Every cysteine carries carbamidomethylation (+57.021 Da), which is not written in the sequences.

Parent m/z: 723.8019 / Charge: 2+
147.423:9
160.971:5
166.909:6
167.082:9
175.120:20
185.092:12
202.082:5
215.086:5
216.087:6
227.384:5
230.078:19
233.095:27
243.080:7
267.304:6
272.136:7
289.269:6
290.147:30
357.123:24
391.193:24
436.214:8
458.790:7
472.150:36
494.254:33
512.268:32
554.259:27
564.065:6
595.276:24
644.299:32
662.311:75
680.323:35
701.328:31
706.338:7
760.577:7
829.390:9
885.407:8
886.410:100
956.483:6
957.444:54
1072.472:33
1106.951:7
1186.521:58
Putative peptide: EMNDAGQFYTN[+0.9840]R (prob. 98%)
Modifications: deamidation on N11 | Molecular formula: C60H87N17O23S | Monoisotopic mass: 1445.5881 Da | Share of listed intensity explained: 59% | Backbone bonds with an ion: 10 of 11 | Measured neutral mass: 1445.589 Da
Identified fragments: y1+ (175.12); internal ND-CO (202.08); internal ND (230.08); a2+ (233.10); b2-H2O+ (243.08); y2-H2O+ (272.14); y2+ (290.15); b3-H2O+ (357.12); y3+ (391.19); b4-H2O+ (472.15); y4+ (554.26); y5+ (701.33); y6+ (829.39); y7+ (886.41); y8+ (957.44); y9+ (1072.47); y10+ (1186.52)

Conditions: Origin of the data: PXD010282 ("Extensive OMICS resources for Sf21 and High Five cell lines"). The study's record names Spodoptera frugiperda and Trichoplusia ni. Sample details: strain: High Five; material: cells; extract: tryptic peptides, high pH reversed-phase prefractionated; method: MaxQuant Andromeda peak list, HCD FTMS. Protease for the digest: trypsin. The peak lists were processed by MaxQuant, which moves fragments of known charge to their 1+ m/z.